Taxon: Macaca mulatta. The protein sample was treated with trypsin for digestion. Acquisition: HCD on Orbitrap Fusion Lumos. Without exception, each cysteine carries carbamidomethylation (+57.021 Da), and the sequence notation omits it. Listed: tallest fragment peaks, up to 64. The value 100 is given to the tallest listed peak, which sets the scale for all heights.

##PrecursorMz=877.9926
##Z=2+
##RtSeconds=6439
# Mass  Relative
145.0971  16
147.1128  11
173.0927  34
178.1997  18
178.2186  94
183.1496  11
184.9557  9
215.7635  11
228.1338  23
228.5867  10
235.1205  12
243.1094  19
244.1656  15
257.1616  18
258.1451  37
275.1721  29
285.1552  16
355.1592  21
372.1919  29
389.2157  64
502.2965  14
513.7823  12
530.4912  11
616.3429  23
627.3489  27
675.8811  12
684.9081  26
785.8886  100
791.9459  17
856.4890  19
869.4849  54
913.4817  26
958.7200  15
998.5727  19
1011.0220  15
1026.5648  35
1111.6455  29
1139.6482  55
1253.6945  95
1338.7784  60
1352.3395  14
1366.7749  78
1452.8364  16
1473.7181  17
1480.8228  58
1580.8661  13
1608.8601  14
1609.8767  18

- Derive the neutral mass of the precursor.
  Take the m/z, subtract 1.00728, multiply what remains by 2, and you get 1753.971 Da.

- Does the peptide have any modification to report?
  No reportable modification.

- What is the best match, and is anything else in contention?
  TAVDQIREILNINQK (confident, 99%)

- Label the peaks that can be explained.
  y1 +K at 147.1128; y2 +Q at 275.1721; y3 +N at 389.2157; y4 +I at 502.2965; y5 +N at 616.3429; y11++ at 684.9081; y13++ +VD at 791.9459; b2 +TA at 173.0927; b8 at 913.4817; b9 +I at 1026.5648; b9++ at 513.7823; b10 +L at 1139.6482; b11 +N at 1253.6945; b11++ at 627.3489; b12 +I at 1366.7749; b13 +N at 1480.8228; b14 +Q at 1608.8601; y2-H2O at 257.1616; y2-NH3 at 258.1451; y3-NH3 at 372.1919; a2 at 145.0971; a3 at 244.1656; a9 at 998.5727; a10 at 1111.6455; a12 at 1338.7784; precursor-NH3++ at 869.4849; LN internal at 228.1338; NQ internal at 243.1094; b14 13C at 1609.8767

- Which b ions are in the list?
  b2, b8, b9, b10, b11, b12, b13 and b14.

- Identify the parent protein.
  Complement C2 (C2, F6YJW2), residues 234 to 248 (not unique: other genes encoding it, 1).

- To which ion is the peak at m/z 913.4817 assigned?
  That peak, m/z 913.4817, is b8: the first 8 residues (TAVDQIRE), charge 1+.

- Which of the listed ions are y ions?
  y1, y2, y3, y4, y5, y11 and y13.